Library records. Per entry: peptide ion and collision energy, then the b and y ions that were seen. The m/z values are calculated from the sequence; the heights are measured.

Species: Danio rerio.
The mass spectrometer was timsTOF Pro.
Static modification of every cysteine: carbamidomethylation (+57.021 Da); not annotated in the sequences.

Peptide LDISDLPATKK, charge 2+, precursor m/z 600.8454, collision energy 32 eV
229.118 91 b2
275.208 46 y2
342.202 49 b3
376.255 58 y3
429.234 60 b4
447.293 90 y4
544.261 56 b5
544.345 57 y5
657.345 26 b6
657.429 100 y6
772.456 39 y7
825.435 24 b8
859.488 56 y8
972.572 46 y9
1087.599 63 y10

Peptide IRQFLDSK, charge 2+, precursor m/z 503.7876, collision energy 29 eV
234.145 48 y2
270.192 16 b2
349.172 48 y3
398.251 43 b3
462.256 20 y4
545.319 50 b4
609.324 6 y5
658.404 28 b5
737.383 13 y6
773.430 100 b6
860.462 20 b7
893.484 7 y7

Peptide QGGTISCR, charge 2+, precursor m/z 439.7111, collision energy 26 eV
335.150 21 y2
344.156 28 b4
422.182 72 y3
457.241 6 b5
535.266 98 y4
636.313 18 y5
693.335 79 y6
704.303 9 b7
750.356 100 y7